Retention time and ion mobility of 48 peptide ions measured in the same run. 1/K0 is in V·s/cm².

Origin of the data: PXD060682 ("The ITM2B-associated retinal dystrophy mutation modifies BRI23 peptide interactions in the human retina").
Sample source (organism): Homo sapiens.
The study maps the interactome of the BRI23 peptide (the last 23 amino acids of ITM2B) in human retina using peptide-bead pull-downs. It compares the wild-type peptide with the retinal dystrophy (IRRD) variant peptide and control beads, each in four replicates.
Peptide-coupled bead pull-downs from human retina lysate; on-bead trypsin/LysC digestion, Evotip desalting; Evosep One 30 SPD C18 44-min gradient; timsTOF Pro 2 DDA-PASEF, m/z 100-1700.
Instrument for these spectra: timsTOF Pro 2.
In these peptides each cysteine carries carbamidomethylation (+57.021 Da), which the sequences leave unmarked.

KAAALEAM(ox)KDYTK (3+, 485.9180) RT 15.1 min; 1/K0 = 0.819
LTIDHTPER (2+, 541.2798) RT 10.3 min; 1/K0 = 0.873
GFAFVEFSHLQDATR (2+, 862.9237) RT 35.8 min; 1/K0 = 1.159
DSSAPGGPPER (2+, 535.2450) RT 7.1 min; 1/K0 = 0.802
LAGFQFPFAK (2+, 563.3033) RT 38.7 min; 1/K0 = 0.874
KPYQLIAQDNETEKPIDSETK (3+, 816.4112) RT 16.7 min; 1/K0 = 0.957
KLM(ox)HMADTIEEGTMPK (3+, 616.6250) RT 19.9 min; 1/K0 = 0.879
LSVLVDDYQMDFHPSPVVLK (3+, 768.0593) RT 37.8 min; 1/K0 = 0.923
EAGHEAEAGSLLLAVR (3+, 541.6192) RT 29.6 min; 1/K0 = 0.865
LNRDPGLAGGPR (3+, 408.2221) RT 9.9 min; 1/K0 = 0.764
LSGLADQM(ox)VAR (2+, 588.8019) RT 21.5 min; 1/K0 = 0.893
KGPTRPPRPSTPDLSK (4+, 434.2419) RT 9.1 min; 1/K0 = 0.770
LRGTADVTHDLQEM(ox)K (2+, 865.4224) RT 19.6 min; 1/K0 = 1.105
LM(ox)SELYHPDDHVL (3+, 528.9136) RT 28.7 min; 1/K0 = 0.878
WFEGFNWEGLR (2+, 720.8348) RT 41.5 min; 1/K0 = 0.975
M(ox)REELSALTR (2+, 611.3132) RT 16.9 min; 1/K0 = 0.938
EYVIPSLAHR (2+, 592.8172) RT 23.8 min; 1/K0 = 0.919
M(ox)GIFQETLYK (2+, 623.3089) RT 32.4 min; 1/K0 = 0.930
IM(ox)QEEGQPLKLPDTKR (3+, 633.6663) RT 18.5 min; 1/K0 = 0.911
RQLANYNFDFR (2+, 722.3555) RT 25.8 min; 1/K0 = 1.020
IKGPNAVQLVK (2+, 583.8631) RT 16.4 min; 1/K0 = 0.926
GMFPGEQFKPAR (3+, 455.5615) RT 21.8 min; 1/K0 = 0.792
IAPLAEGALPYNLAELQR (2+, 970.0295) RT 39.5 min; 1/K0 = 1.187
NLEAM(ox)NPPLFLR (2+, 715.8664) RT 37.5 min; 1/K0 = 0.995
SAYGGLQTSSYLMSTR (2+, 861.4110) RT 28.7 min; 1/K0 = 1.096
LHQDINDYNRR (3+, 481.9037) RT 8.2 min; 1/K0 = 0.771
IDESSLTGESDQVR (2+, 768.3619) RT 16.8 min; 1/K0 = 1.010
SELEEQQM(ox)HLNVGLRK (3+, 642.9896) RT 21.2 min; 1/K0 = 0.890
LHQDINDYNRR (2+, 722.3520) RT 8.2 min; 1/K0 = 0.995
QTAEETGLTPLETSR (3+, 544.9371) RT 37.1 min; 1/K0 = 0.826
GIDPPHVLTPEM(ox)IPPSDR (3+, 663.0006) RT 31.5 min; 1/K0 = 0.870
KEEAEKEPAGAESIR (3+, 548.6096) RT 7.6 min; 1/K0 = 0.857
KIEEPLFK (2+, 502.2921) RT 18.2 min; 1/K0 = 0.861
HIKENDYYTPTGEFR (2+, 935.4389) RT 16.4 min; 1/K0 = 1.133
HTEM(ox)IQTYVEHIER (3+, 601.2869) RT 26.0 min; 1/K0 = 0.878
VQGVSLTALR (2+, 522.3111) RT 25.2 min; 1/K0 = 0.871
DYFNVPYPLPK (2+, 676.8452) RT 36.4 min; 1/K0 = 0.971
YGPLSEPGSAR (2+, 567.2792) RT 14.6 min; 1/K0 = 0.875
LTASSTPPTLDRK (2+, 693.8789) RT 11.9 min; 1/K0 = 0.999
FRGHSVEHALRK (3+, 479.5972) RT 5.8 min; 1/K0 = 0.785
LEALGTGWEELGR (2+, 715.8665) RT 33.8 min; 1/K0 = 1.001
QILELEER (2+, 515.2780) RT 21.5 min; 1/K0 = 0.875
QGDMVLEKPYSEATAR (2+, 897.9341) RT 18.8 min; 1/K0 = 1.113
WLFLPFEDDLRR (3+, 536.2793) RT 42.2 min; 1/K0 = 0.828
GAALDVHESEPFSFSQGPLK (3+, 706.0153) RT 32.1 min; 1/K0 = 0.958
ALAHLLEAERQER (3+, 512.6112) RT 16.9 min; 1/K0 = 0.830
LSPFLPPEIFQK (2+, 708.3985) RT 41.1 min; 1/K0 = 0.994
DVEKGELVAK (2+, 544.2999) RT 9.4 min; 1/K0 = 0.862